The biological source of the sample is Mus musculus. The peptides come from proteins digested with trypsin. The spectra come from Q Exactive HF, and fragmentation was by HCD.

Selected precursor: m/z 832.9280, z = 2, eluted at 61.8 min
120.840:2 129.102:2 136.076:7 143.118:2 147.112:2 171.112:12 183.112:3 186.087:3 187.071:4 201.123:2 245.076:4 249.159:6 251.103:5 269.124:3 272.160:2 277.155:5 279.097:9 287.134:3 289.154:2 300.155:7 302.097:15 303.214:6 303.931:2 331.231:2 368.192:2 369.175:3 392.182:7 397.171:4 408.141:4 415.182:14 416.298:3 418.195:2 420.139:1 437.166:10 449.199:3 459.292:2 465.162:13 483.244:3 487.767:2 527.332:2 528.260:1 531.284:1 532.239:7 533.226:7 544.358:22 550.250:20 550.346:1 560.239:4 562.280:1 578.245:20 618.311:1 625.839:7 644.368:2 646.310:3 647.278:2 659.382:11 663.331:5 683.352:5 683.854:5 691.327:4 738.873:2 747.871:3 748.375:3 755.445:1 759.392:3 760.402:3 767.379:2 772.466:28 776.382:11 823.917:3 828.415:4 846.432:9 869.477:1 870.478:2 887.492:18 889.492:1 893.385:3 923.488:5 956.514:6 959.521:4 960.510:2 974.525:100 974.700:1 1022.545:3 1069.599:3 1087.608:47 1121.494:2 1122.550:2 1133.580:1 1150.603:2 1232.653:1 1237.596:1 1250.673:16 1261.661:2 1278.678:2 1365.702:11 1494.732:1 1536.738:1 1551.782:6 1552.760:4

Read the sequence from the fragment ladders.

The precursor, m/z 832.9280 with charge state 2+, has neutral mass 1663.841 Da.

y fragments, read from the C-terminus, starting with one water and one proton (19.018):
y1 147.112: +128.094 = K
y2 303.214: +156.102 = R
y3 416.298: +113.084 = L/I
y4 544.358: +128.060 = Q
y5 659.382: +115.024 = D
y6 772.466: +113.084 = L/I
y7 887.492: +115.026 = D
y8 974.525: +87.033 = S
y9 1087.608: +113.083 = L/I
y10 1250.673: +163.065 = Y
y11 1365.702: +115.029 = D
y12 1494.732: +129.030 = E
MH+ minus the last y ion: 170.12 = possibly A + V, or G + L/I (order not shown)

b ions, from the N-terminus, starting at a proton (1.007):
b2 171.112: +170.105 = possibly A + V, or G + L/I (order not shown)
b3 300.155: +129.043 = E
b4 415.182: +115.027 = D
b5 578.245: +163.063 = Y
b6 691.327: +113.082 = L/I
b8 893.385: +202.058 = possibly A + M, or D + S (order not shown)
b10 1121.494: +228.109 = possibly D + L/I, or E + V, or M + P (order not shown)

These singly charged ions give only part of the sequence: (170.105 Da)EDYLSDLDQLRK. Mass does not tell L from I, so L stands for either.

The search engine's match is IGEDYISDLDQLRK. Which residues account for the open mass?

IG accounts for the 170.105 gap (calc. 170.106).
The whole peptide comes to 1663.842 Da, against 1663.841 measured.

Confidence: secure, 99%
Ion assignments:
147.112	y(1)
303.214	y(2)
416.298	y(3)
544.358	y(4)
659.382	y(5)
772.466	y(6)
887.492	y(7)
974.525	y(8)
487.767	y(8)^2+
1087.608	y(9)
1250.673	y(10)
625.839	y(10)^2+
1365.702	y(11)
683.352	y(11)^2+
1494.732	y(12)
747.871	y(12)^2+
776.382	y(13)^2+
171.112	b(2)
300.155	b(3)
415.182	b(4)
578.245	b(5)
691.327	b(6)
893.385	b(8)
1121.494	b(10)
129.102	y(1)-18
527.332	y(4)-17
755.445	y(6)-17
869.477	y(7)-18
956.514	y(8)-18
1069.599	y(9)-18
1232.653	y(10)-18
738.873	y(12)-18^2+
767.379	y(13)-18^2+
397.171	b(4)-18
560.239	b(5)-18
143.118	a(2)
272.160	a(3)
550.250	a(5)
663.331	a(6)
823.917	precursor-18^2+
183.112	IS-18 internal
187.071	GE internal
201.123	IS internal
245.076	ED internal
249.159	YI-28 internal
251.103	DY-28 internal
277.155	YI internal
279.097	DY internal
302.097	GED internal
392.182	DYI internal
408.141	EDY internal
465.162	GEDY internal
136.076	immonium Y
683.854	y(11)^2+ 13C
748.375	y(12)^2+ 13C